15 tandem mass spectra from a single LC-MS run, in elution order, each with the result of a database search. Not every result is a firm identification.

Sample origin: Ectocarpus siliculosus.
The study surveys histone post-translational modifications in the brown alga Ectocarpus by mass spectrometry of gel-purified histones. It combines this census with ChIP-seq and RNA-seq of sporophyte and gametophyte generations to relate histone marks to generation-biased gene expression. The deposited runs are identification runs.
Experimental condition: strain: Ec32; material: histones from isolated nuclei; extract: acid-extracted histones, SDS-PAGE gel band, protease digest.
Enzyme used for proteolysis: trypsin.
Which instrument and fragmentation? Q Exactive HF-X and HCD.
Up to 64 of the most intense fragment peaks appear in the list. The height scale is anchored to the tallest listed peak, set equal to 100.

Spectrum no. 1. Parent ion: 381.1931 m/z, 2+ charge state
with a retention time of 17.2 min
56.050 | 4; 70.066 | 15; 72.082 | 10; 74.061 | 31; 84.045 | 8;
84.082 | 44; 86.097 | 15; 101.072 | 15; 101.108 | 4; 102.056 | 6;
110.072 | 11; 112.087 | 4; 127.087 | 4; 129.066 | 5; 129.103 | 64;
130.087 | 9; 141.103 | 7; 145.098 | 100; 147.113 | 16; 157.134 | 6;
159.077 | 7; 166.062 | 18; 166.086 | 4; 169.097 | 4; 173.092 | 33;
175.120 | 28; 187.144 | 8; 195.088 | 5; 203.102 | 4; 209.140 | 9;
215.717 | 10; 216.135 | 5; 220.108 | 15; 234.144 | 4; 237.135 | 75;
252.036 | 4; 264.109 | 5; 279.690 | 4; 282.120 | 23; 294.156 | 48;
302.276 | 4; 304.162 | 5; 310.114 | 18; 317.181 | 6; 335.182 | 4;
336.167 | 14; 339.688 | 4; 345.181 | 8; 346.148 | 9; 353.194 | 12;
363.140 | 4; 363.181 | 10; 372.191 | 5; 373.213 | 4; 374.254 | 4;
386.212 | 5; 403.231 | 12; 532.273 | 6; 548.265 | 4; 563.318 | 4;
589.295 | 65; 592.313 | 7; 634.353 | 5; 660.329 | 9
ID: TAGEVER
Estimated confidence: firm
Fragment matches: V immonium 72.082; a1 74.061; E-H2O immonium 84.045; E immonium 102.056; R-NH3 immonium 112.087; a2 145.098; b2 173.092; y1 175.120; y2 304.162; precursor-H2O++ 372.191; y3 403.231; y4 532.273; y5 589.295; y6 660.329

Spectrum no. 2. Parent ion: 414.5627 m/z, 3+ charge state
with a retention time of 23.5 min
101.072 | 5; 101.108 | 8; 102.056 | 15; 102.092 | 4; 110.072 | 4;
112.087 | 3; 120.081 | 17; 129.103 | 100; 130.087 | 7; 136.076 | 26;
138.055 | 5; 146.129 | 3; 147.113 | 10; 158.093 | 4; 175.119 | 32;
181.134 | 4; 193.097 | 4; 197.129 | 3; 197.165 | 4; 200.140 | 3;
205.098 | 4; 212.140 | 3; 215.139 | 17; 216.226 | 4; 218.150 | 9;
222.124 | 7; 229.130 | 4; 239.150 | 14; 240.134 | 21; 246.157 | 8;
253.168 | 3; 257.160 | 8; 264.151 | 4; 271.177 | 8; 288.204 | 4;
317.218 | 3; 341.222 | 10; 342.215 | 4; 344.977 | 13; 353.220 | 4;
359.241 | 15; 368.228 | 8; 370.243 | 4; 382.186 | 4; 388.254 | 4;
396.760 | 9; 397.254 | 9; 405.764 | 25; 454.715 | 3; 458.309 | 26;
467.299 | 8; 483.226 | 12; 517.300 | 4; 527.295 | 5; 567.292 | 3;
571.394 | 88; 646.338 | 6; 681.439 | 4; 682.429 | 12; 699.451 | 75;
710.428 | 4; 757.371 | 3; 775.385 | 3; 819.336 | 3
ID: KAAPVEEEAVAK
Estimated confidence: good
Fragment matches: a1 101.108; E immonium 102.056; y1-H2O 129.103; y1-NH3 130.087; y1 147.113; b2 200.140; y2 218.150; b3-H2O 253.168; b3 271.177; y3 317.218; b4 368.228; y4-H2O 370.243; y4 388.254; b5 467.299; y5 517.300; y6 646.338; y7-H2O 757.371; y7 775.385

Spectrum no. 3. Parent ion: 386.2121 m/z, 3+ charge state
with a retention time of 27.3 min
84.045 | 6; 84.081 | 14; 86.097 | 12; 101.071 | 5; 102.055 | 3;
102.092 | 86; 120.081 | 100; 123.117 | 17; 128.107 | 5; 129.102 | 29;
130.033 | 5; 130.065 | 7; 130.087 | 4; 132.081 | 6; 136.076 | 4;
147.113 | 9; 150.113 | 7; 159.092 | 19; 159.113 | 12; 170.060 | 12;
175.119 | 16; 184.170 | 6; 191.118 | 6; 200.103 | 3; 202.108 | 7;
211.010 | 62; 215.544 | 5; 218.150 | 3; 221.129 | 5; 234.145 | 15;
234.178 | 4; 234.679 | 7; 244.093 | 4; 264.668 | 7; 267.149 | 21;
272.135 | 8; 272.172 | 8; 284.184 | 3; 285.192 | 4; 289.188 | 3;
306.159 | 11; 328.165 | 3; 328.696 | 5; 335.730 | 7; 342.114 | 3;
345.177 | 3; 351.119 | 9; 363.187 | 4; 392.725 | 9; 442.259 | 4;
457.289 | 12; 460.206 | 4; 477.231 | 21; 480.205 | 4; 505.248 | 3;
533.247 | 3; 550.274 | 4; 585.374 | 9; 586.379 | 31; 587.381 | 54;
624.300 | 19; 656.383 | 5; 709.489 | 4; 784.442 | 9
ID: WSVGAAQGKPR
Estimated confidence: good
Fragment matches: Q-NH3 immonium 84.045; K-NH3 immonium 84.081; Q immonium 101.071; W immonium 159.092; y1 175.119; y2 272.172; y6++ 328.696; y8++ 392.725; y9++ 442.259; y4 457.289; y6 656.383; y8 784.442

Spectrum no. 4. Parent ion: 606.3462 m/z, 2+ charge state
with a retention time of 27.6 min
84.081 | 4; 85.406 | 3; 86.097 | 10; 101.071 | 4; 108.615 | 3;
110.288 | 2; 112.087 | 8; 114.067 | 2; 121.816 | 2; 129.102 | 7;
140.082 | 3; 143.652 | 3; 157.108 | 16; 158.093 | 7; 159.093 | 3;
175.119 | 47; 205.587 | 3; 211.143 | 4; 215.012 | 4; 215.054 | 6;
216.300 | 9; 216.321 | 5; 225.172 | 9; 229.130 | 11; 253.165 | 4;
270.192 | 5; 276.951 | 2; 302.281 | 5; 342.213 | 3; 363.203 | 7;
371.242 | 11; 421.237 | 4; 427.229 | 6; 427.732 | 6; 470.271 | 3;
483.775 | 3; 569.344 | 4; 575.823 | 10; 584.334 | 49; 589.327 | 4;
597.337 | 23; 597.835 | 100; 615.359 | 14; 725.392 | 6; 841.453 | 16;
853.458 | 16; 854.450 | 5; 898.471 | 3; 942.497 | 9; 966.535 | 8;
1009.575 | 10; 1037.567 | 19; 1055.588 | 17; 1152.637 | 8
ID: RLTPEQQLAR
Estimated confidence: firm
Fragment matches: L/I immonium 86.097; Q immonium 101.071; R-NH3 immonium 112.087; y1-H2O 157.108; y1-NH3 158.093; y1 175.119; y2-NH3 229.130; b2-NH3 253.165; b2 270.192; y3-NH3 342.213; b6++ 363.203; b3 371.242; y7++ 421.237; b7++ 427.229; b7++ isotope 427.732; y4-NH3 470.271; b8++ 483.775; a5 569.344; b5 597.337; precursor-NH3++ 597.835; y5 615.359; b6 725.392; y7 841.453; b7 853.458; y8 942.497; b8 966.535; a9 1009.575; b9 1037.567; y9 1055.588

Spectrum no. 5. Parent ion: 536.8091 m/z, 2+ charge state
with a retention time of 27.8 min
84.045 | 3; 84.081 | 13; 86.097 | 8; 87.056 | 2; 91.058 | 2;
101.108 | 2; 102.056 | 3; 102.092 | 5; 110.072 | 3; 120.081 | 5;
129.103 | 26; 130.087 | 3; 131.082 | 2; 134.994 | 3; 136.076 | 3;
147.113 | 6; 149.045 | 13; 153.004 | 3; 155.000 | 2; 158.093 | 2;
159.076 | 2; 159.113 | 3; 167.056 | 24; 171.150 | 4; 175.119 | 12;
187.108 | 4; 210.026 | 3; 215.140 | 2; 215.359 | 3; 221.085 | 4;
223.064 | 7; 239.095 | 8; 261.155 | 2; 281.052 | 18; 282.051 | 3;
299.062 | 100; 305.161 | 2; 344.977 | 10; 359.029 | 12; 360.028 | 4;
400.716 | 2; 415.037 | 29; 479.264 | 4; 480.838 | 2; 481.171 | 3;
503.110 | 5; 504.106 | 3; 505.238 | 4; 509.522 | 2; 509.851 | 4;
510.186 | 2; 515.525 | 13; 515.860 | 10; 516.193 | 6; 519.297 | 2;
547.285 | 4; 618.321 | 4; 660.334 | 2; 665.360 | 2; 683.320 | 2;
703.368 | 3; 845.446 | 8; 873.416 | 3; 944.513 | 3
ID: KVNLLSGGER
Estimated confidence: good
Fragment matches: E-H2O immonium 84.045; K-NH3 immonium 84.081; L/I immonium 86.097; N immonium 87.056; a1 101.108; E immonium 102.056; y1-NH3 158.093; y1 175.119; y5 505.238; y6 618.321; y8 845.446; y9 944.513

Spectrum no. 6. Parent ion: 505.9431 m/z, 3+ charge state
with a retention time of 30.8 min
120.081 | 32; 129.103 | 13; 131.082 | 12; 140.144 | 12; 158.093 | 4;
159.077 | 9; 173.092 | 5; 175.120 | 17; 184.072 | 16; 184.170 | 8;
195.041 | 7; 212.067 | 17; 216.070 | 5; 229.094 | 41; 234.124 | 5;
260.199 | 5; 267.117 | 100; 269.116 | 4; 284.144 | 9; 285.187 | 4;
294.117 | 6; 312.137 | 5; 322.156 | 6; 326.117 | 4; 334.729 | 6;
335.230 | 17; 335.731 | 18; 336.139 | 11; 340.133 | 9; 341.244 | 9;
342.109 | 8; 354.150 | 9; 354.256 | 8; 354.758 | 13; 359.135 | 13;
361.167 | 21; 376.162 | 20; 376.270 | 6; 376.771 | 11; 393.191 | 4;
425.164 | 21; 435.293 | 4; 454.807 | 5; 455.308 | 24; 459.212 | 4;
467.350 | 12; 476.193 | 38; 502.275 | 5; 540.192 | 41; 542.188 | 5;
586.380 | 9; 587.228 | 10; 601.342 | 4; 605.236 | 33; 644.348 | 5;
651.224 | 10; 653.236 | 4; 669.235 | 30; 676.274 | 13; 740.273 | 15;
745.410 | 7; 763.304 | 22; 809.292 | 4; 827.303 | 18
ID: KTIAANTATGPDLSR
Estimated confidence: tentative
Fragment matches: y1-NH3 158.093; y1 175.120; y6 644.348

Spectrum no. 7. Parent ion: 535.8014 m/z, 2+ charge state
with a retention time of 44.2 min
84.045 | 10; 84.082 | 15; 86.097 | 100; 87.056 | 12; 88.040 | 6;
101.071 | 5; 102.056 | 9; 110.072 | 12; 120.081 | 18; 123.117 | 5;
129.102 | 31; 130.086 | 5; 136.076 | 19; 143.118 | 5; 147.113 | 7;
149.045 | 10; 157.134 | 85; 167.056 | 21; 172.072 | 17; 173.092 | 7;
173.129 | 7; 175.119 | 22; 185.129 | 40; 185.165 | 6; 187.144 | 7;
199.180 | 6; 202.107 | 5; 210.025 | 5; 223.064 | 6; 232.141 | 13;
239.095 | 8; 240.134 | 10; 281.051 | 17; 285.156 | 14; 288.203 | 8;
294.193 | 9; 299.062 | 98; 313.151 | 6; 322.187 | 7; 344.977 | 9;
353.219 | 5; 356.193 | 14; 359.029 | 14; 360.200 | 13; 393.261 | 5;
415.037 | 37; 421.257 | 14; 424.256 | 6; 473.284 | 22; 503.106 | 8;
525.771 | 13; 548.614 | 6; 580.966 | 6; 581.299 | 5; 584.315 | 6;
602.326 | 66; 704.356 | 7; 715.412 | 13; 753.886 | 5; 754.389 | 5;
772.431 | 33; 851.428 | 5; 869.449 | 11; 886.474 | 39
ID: ALNGIEIQGR
Estimated confidence: firm
Fragment matches: E-H2O immonium 84.045; L/I immonium 86.097; N immonium 87.056; Q immonium 101.071; E immonium 102.056; a2 157.134; internal-NG 172.072; y1 175.119; b2 185.129; y2 232.141; internal-LNG 285.156; b4 356.193; y3 360.200; y4 473.284; b6-NH3 581.299; y5-H2O 584.315; y5 602.326; y6 715.412; y7 772.431; y8-NH3 869.449; y8 886.474

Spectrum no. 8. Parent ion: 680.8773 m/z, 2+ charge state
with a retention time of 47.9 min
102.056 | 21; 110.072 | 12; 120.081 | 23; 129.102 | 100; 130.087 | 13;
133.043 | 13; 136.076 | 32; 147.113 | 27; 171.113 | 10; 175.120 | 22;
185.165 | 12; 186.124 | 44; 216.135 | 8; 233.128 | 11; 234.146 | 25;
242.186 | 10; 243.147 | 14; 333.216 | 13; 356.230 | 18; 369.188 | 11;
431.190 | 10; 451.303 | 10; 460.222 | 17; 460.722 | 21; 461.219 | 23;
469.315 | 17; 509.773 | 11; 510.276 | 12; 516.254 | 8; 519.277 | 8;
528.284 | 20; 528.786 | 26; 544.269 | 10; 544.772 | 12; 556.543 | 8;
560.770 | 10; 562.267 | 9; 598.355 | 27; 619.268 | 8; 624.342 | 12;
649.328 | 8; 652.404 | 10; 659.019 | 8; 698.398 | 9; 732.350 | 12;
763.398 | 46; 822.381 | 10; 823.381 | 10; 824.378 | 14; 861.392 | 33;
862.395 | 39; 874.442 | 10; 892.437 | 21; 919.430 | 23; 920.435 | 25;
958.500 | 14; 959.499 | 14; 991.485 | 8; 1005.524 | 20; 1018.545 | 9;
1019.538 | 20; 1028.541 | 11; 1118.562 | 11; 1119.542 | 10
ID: LGGKLEPFADVSK
Estimated confidence: firm
Fragment matches: E immonium 102.056; F immonium 120.081; y1-H2O 129.102; y1-NH3 130.087; y1 147.113; b2 171.113; y2-H2O 216.135; y2 234.146; internal-GGK 243.147; y3 333.216; b4 356.230; internal-PFAD 431.190; b5-H2O 451.303; b5 469.315; y5 519.277; b6 598.355; y12++ 624.342; y6-NH3 649.328; y7 763.398; y8-H2O 874.442; y8 892.437; y9 1005.524; b10 1028.541

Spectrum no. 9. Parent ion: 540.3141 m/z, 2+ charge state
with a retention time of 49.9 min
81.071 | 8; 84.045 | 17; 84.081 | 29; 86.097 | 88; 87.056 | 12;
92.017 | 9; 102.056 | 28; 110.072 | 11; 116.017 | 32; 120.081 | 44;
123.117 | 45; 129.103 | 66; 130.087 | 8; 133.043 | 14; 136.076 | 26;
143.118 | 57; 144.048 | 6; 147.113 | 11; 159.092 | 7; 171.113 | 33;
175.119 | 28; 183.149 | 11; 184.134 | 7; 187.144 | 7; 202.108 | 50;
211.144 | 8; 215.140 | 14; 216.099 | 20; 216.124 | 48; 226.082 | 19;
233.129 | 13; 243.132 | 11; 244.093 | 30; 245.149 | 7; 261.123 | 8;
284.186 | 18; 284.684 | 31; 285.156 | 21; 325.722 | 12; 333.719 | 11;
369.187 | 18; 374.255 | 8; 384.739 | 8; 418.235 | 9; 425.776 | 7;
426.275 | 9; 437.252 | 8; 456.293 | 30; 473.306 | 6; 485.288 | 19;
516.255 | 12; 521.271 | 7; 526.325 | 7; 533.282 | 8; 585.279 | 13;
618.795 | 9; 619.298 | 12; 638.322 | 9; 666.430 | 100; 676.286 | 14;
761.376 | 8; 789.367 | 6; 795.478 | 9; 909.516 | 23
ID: AVNEPLPALR
Estimated confidence: firm
Fragment matches: E-H2O immonium 84.045; L/I immonium 86.097; N immonium 87.056; E immonium 102.056; a2 143.118; b2 171.113; y1 175.119; b3 285.156; y6++ 333.719; y4 456.293; y6 666.430; y7 795.478; y8 909.516

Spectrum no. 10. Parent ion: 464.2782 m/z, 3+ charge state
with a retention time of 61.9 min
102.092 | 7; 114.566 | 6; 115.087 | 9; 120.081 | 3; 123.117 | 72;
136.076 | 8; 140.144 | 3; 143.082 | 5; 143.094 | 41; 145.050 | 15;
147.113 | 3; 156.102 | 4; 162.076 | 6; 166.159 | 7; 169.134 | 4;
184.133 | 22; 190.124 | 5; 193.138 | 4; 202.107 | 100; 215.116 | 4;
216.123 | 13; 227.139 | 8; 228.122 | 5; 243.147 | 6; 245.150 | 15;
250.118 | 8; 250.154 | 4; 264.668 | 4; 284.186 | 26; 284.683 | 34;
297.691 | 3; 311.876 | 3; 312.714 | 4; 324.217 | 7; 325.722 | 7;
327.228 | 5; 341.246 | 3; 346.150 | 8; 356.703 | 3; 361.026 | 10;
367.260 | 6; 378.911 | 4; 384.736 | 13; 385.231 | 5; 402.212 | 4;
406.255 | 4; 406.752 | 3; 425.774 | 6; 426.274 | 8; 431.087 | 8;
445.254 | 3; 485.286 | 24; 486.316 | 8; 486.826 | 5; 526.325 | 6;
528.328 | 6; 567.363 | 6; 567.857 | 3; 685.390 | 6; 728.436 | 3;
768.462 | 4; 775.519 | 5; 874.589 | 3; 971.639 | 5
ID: AANYPVLIRFVK
Estimated confidence: good
Fragment matches: a2 115.087; F immonium 120.081; Y immonium 136.076; b2 143.082; y1 147.113; y9++ 567.857; y6 775.519; y7 874.589; y8 971.639

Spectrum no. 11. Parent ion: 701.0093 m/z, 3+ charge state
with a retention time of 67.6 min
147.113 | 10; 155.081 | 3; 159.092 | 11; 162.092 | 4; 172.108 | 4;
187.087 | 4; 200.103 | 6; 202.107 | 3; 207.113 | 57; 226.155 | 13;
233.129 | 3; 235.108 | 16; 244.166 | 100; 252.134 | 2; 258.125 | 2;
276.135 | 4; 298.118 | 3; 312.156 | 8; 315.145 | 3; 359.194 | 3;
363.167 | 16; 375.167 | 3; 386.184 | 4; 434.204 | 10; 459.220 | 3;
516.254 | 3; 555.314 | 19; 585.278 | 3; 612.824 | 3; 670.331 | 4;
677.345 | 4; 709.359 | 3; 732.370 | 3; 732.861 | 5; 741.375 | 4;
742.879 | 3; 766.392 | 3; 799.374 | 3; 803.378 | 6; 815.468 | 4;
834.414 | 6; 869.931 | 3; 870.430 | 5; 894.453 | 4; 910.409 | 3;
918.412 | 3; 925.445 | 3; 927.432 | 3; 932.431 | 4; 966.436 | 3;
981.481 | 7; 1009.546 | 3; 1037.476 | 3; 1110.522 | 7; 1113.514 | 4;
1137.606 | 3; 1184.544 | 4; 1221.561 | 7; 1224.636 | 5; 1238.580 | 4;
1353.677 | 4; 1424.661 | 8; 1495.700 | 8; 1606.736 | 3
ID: SFQAWQESGAGHLFPVDPK
Estimated confidence: firm
Fragment matches: y1 147.113; W immonium 159.092; internal-QA-CO 172.108; internal-QA 200.103; a2 207.113; y2-H2O 226.155; b2 235.108; y2 244.166; internal-AW 258.125; internal-FQ 276.135; internal-PVD 312.156; internal-WQ 315.145; y3 359.194; b3 363.167; internal-QAW 386.184; b4 434.204; y5 555.314; y12++ 612.824; y13++ 677.345; y14-H2O++ 732.370; y14-NH3++ 732.861; y14++ 741.375; y7 815.468; y15++ 834.414; y16++ 869.931; y16++ isotope 870.430; y17-NH3++ 925.445; y9 1009.546; y11 1137.606; y12 1224.636; y13 1353.677

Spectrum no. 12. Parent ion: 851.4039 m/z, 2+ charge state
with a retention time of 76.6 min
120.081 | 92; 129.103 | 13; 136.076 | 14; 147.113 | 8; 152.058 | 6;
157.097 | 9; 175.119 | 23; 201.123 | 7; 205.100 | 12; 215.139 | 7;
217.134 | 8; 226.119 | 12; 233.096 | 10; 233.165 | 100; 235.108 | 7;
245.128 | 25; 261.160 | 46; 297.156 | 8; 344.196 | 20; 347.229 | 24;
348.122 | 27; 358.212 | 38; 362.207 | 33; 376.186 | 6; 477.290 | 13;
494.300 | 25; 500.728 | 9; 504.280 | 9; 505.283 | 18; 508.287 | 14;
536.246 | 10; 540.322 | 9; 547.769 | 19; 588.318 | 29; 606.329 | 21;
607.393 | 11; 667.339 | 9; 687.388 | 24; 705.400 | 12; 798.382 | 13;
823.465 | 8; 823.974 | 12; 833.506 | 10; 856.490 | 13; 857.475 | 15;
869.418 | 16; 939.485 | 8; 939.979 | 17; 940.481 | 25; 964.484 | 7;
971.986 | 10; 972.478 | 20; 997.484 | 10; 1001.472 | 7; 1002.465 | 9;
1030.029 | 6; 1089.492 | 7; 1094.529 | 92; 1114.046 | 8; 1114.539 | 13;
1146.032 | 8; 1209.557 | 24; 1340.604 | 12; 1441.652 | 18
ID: FITMDPQAMYTIDR
Estimated confidence: firm
Fragment matches: F immonium 120.081; Y immonium 136.076; y1 175.119; internal-TM-CO 205.100; internal-IT 215.139; internal-PQ 226.119; internal-TM 233.096; a2 233.165; b2 261.160; internal-PQA 297.156; b3-H2O 344.196; internal-TMD 348.122; b3 362.207; y4 504.280; y9++ 547.769; y5 667.339; y6 798.382; y7 869.418; y8 997.484; y9 1094.529; y10 1209.557; y11 1340.604; y12 1441.652

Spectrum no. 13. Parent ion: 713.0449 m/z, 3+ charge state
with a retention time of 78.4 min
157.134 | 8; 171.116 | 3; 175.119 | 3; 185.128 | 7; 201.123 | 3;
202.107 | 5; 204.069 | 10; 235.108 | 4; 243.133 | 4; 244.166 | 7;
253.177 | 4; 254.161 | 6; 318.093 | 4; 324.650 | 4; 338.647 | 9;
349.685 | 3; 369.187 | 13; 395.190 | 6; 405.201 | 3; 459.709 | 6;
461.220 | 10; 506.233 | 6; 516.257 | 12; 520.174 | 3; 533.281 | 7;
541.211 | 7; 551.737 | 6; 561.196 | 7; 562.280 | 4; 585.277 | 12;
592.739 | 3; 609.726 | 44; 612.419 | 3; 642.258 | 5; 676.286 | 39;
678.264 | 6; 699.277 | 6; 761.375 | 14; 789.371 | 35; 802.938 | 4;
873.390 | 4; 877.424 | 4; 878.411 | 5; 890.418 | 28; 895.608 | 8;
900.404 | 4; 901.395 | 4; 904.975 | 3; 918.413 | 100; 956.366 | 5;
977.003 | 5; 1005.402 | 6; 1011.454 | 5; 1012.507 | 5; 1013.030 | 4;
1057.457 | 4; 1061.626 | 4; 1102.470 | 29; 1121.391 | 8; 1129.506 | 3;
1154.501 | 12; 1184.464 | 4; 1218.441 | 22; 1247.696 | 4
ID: IAGSGFDELDAASLKLSFAPK
Estimated confidence: good
Fragment matches: a2 157.134; b2 185.128; y2 244.166; b6 533.281; y15++ 802.938; b9 890.418; y17++ 904.975; y19++ 977.003; y20++ 1012.507; y10 1061.626; b12-H2O 1129.506; y12 1247.696

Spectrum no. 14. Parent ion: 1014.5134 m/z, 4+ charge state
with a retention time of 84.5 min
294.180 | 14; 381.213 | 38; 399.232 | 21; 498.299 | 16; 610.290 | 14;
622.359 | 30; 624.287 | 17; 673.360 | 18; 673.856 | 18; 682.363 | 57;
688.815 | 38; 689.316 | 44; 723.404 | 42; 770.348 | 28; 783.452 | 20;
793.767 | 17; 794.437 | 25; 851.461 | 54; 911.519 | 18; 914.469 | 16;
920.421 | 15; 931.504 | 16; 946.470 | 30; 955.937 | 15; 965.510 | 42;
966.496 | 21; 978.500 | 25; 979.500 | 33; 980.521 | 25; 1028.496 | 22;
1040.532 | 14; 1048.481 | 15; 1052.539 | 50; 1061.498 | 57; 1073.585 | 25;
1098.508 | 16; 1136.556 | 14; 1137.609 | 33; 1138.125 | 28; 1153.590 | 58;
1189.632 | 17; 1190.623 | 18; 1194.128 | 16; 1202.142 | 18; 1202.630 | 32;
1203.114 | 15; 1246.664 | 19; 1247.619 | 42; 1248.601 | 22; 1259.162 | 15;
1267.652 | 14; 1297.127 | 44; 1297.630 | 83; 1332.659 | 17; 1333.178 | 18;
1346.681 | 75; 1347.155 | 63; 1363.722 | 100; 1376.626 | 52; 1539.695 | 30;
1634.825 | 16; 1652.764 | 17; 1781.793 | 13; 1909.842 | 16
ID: FTAQRENVDWEYLEGAWVVKGNVPLTSNGATGAISFK
Estimated confidence: firm
Fragment matches: y2 294.180; y3 381.213; internal-VKGN 399.232; y6 622.359; b10++ 624.287; y14-H2O++ 673.360; y14-NH3++ 673.856; y14++ 682.363; b11++ 688.815; b11++ isotope 689.316; y7 723.404; b12++ 770.348; y8 794.437; y9 851.461; b8 946.470; y10 965.510; b17++ 1048.481; y11 1052.539; b9 1061.498; y21++ 1073.585; y12-NH3 1136.556; y23++ 1137.609; y12 1153.590; y24++ 1202.142; b22++ 1297.127; b22++ isotope 1297.630; b23++ 1346.681; y14 1363.722; b11 1376.626; b12 1539.695; b13 1652.764; b14 1781.793; b16 1909.842

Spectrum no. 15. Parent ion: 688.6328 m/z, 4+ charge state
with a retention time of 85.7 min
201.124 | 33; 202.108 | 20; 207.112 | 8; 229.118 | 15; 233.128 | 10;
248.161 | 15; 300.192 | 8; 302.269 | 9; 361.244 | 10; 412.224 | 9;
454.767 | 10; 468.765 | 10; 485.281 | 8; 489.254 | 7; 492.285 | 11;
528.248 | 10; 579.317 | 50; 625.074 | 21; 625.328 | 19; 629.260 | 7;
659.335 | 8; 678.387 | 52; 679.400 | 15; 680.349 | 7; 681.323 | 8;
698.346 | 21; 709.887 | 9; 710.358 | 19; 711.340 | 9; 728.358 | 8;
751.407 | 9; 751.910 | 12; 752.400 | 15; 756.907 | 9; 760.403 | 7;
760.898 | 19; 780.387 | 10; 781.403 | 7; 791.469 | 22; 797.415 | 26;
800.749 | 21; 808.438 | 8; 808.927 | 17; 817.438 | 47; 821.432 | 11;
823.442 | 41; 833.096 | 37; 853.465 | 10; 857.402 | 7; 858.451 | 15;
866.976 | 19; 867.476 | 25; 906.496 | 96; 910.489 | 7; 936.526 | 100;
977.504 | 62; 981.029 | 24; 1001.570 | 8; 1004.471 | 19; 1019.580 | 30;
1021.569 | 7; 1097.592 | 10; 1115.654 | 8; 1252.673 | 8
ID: AGVNRPDLLPKEQTNVIDLVSMLTK
Estimated confidence: firm
Fragment matches: internal-DL-CO 201.124; internal-DL 229.118; y2 248.161; internal-LVS 300.192; y3 361.244; b8++ 412.224; b9++ 468.765; y4 492.285; y5 579.317; y6 678.387; internal-PKEQTN 698.346; b13++ 709.887; b7 710.358; b14-H2O++ 751.407; b14-H2O++ isotope 751.910; y7 791.469; b15-H2O++ 808.438; b15-NH3++ 808.927; b15++ 817.438; b8 823.442; b16-NH3++ 858.451; b16++ 866.976; b16++ isotope 867.476; y8 906.496; b9 936.526; b18++ 981.029; y9-H2O 1001.570; y9 1019.580; b23++ 1252.673